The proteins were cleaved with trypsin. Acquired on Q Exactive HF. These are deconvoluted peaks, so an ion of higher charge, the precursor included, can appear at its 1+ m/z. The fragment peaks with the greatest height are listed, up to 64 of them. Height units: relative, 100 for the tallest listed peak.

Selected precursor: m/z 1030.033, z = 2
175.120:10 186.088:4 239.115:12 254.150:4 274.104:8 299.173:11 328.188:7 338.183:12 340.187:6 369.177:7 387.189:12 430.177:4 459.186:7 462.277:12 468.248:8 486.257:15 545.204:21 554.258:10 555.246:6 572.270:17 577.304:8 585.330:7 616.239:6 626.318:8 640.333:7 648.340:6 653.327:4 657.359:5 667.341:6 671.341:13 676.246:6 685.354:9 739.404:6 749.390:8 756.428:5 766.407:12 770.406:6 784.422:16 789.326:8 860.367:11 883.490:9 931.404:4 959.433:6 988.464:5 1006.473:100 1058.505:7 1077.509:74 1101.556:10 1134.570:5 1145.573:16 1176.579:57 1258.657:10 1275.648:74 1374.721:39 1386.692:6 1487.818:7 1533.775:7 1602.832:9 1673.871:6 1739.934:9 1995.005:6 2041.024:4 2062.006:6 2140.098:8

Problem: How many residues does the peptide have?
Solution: 20 amino acid residues.

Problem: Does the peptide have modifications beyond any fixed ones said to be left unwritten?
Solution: Yes, it is modified: carbamidomethylation on C13.

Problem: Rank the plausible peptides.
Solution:
1) IGQSADLVVVAPC(cam)TADMLAK - 99%

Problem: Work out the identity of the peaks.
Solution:
462.277 y4
577.304 y5
648.340 y6
749.390 y7
1006.473 y9
1077.509 y10
1176.579 y11
1275.648 y12
1374.721 y13
1602.832 y15
1673.871 y16
299.173 b3
572.270 b6
685.354 b7
784.422 b8
883.490 b9
988.464 y9-H2O
369.177 b4-NH3
554.258 b6-H2O
555.246 b6-NH3
667.341 b7-H2O
766.407 b8-H2O
657.359 a7
756.428 a8
186.088 int GQ
274.104 int SAD
328.188 int DLV
387.189 int SADL
430.177 int APC(cam)T
545.204 int PC(cam)TAD
676.246 int PC(cam)TADM

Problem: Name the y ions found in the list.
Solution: y4, y5, y6, y7, y9, y10, y11, y12, y13, y15 and y16.

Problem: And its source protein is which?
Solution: Coenzyme A biosynthesis bifunctional protein CoaBC (coaBC, A0ABY3ZCN5), residues 110 to 129.

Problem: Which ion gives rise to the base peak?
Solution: The signal at m/z 1006.473 is annotated y9: the last 9 residues (PCTADMLAK), charge 1+.

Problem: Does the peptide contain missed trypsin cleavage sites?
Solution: Missed cleavages: none.